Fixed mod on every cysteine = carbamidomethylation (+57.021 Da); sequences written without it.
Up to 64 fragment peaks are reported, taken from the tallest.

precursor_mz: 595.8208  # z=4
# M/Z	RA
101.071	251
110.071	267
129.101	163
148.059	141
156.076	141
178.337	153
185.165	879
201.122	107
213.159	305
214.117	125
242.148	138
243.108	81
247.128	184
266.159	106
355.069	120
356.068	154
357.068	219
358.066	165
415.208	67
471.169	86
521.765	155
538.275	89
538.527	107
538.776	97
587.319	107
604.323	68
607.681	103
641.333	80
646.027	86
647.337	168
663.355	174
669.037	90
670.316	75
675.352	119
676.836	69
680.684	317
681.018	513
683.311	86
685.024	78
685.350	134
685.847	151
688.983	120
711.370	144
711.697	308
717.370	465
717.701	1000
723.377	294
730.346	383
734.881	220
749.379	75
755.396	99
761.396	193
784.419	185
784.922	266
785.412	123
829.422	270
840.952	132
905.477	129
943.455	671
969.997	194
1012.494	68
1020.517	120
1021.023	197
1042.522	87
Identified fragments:
156.076 y1 +H
243.108 y2 +S
685.350 y11²⁺
734.881 y12²⁺ +V
784.419 y13²⁺ +V
840.952 y14²⁺ +L
905.477 y15²⁺ +E
969.997 y16²⁺ +E
1020.517 y17²⁺ +T
680.684 y17³⁺
723.377 y18³⁺ +Q
213.159 b2 +VL
676.836 y11-NH3²⁺
683.311 b6-NH3
185.165 a2
101.071 imm(Q)
110.071 imm(H)
681.018 y17³⁺+i
685.847 y11²⁺+i
784.922 y13²⁺+i
1021.023 y17²⁺+i
Proposed peptides:
- VLQTEELVVNKQQRETKNSH - 0.99
Formula: C100H170N32O35; Precursor mass error: +1.5 ppm; Explained intensity: 40%; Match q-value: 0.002; Source protein: Semenogelin-2 (SEMG2, Q02383); Position in protein: 195-214; Stretches of unproven order: V1-L2, N10-N18

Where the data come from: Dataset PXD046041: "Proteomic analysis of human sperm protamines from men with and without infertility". The material is from Homo sapiens. Conditions of this sample: material: sperm; extract: acid-extracted protamines, gel bands of protamine 1 and 2. The proteins underwent chymotrypsin digestion. The data come from Orbitrap Fusion Lumos.